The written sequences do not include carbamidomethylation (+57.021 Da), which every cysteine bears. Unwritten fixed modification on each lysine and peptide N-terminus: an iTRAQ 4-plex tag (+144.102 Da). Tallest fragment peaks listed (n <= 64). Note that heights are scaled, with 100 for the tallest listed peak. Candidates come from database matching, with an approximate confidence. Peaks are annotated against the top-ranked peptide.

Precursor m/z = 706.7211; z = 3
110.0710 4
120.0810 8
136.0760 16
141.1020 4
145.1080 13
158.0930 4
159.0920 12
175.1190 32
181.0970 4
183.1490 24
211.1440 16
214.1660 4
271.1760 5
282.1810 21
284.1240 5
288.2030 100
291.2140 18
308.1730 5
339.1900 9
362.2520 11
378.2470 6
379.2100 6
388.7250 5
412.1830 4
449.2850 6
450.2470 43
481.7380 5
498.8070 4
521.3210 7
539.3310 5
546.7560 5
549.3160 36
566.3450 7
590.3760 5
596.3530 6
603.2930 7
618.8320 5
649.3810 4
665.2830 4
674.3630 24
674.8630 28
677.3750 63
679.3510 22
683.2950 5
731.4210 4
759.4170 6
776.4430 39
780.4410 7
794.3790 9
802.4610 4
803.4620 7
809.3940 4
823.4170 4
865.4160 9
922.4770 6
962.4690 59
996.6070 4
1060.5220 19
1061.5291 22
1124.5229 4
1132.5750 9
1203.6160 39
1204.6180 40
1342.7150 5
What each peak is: 175.12 = y1 +R; 679.35 = y5; 794.38 = y6 +D; 865.42 = y7 +A; 962.47 = y8 +P; 481.74 = y8++; 1061.53 = y9 +V; 1132.58 = y10 +A; 1342.72 = y12 +PI; 308.17 = b1 +Y; 379.21 = b2 +A; 450.25 = b3 +A; 549.32 = b4 +V; 677.38 = b5 +Q; 776.44 = b6 +V; 158.09 = y1-NH3; 759.42 = b6-NH3; 521.32 = a4; 649.38 = a5; 183.15 = internal PI-CO; 211.14 = internal PI; 282.18 = internal PIA; 284.12 = internal PAD; 412.18 = internal PADQ; 120.08 = immonium F; 136.08 = immonium Y; 145.11 = whole tag
Rank 1: YAAVQVPIAVPADQTFQR
Confidence in the match: confident, 99%
Mods: only the fixed ones | Chemical formula: C94[13C]3H152N25[15N]O27 | Theoretical neutral mass: 2117.1391 Da | Share of listed intensity explained: 53% | Bond coverage: 13 of 17 | Source protein: Isoform 2 of Calcium-binding tyrosine phosphorylation-regulated protein (Cabyr, Q9D424-2) | Location: 294-311 | Taxon: Mus musculus | Observed mass: 2117.141 Da | Residues the ladder does not order: P7-I8, Q14-Q17

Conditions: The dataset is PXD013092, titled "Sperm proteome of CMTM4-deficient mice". The sample comes from Mus musculus. Proteolysis: trypsin. Instrument: Q Exactive.